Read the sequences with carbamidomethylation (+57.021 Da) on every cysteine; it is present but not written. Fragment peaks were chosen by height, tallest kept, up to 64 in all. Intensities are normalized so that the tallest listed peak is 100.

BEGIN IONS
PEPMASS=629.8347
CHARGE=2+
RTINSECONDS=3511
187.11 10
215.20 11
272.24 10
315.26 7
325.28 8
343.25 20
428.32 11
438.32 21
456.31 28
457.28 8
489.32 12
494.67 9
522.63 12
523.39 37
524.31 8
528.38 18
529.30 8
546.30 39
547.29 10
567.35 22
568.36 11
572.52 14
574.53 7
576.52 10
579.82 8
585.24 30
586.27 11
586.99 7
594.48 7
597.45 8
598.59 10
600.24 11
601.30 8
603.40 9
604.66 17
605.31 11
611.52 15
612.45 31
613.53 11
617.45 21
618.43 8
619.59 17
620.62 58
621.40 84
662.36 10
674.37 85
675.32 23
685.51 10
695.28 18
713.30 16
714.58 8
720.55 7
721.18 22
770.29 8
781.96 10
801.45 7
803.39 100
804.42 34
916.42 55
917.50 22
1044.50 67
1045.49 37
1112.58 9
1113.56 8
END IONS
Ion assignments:
* 489.32 = y(4)
* 546.30 = y(5) +G
* 617.45 = y(6) +A
* 674.37 = y(7) +G
* 803.39 = y(8) +E
* 916.42 = y(9) +I
* 1044.50 = y(11) +GA
* 215.20 = b(2) +TL
* 272.24 = b(3) +G
* 343.25 = b(4) +A
* 456.31 = b(5) +I
* 585.24 = b(6) +E
* 713.30 = b(8) +GA
* 770.29 = b(9) +G
* 1112.58 = b(12) +DNI
* 528.38 = y(5)-H2O
* 325.28 = b(4)-H2O
* 438.32 = b(5)-H2O
* 567.35 = b(6)-H2O
* 695.28 = b(8)-H2O
* 187.11 = a(2)
* 315.26 = a(4)
* 428.32 = a(5)
* 620.62 = precursor-H2O++
* 457.28 = b(5) isotope
* 547.29 = y(5) isotope
* 568.36 = b(6)-H2O isotope
* 586.27 = b(6) isotope
* 618.43 = y(6) isotope
* 675.32 = y(7) isotope
* 804.42 = y(8) isotope
* 917.50 = y(9) isotope
* 1045.49 = y(11) isotope
* 1113.56 = b(12) isotope
Candidates, best first: {"TLGAIEGAGDNIK": "99%"}
Mods: none
Error: -1.3 ppm
Cleavages seen: 9 of 12
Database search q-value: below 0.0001
Order taken from the database: T1-L2, D10-I12

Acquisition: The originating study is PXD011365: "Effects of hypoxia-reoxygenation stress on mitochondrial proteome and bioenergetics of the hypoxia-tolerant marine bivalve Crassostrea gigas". Organism: Magallana gigas. Conditions of this sample: material: gill mitochondria; extract: phosphoprotein-enriched mitochondrial proteins. Peptides were generated by digestion with trypsin. The peptide ions were fragmented by CID. Fragments were measured at unit resolution, so match them within 0.5 m/z.